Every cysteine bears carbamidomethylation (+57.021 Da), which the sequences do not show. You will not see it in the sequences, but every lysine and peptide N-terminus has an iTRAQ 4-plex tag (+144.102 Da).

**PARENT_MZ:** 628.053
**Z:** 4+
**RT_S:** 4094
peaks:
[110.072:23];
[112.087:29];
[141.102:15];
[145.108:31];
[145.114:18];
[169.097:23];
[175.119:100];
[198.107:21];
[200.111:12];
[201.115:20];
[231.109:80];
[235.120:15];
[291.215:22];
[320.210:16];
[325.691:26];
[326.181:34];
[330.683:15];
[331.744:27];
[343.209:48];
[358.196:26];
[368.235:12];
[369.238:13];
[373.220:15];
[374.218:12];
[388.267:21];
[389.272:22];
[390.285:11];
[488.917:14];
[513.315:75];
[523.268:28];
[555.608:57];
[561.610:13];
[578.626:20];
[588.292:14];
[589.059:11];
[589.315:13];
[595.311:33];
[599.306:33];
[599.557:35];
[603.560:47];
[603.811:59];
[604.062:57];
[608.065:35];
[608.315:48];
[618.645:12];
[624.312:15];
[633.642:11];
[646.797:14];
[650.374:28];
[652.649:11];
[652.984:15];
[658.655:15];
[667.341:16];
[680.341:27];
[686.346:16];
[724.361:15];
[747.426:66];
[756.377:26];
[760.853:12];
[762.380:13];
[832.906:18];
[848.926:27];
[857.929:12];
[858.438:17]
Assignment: LDGERPGPNRNNMS(+79.97)PHGIPAR
Confidence: 0.90
Competing matches: nothing close
PTMs: phosphorylation on S14; Calculated monoisotopic mass: 2508.1927 Da; Explained intensity: 46%; Bond coverage: 8 of 20; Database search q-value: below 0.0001; Source protein: Metastasis-associated protein MTA1 (Mta1, Q8K4B0); Location: 436-456; Organism: Mus musculus; Precursor neutral mass: 2508.183 Da; Residues the ladder does not order: L1-D2, G3-R5, P6-N12, M13-S14, G17-I18, P19-A20
Peak annotations: imm. H = 110.072; imm. R-NH3 = 112.087; intact tag = 145.108; y1 = 175.119; y6^2+ = 325.691; y3-NH3 = 326.181; y3 = 343.209; b5^2+ = 358.196; b2 = 373.220; y7^2+ = 374.218; b12^3+ = 488.917; y5 = 513.315; y11-H3PO4^2+ = 588.292; parent-H3PO4^4+ = 603.560; parent-H3PO4^4+ 13C = 603.811; parent-H3PO4^4+ 13C2 = 604.062; y6 = 650.374; b11-NH3^2+ = 667.341; b12-NH3^2+ = 724.361; y7 = 747.426; b14-H3PO4^2+ = 832.906; y16-H3PO4^2+ = 848.926

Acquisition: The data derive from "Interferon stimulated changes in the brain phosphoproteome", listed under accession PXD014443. The origin of the sample is Mus musculus. Conditions of this sample: material: primary astrocytes; extract: singly phosphorylated peptides; fraction: 2. Protein cleavage by trypsin. Analysis was carried out on Q Exactive.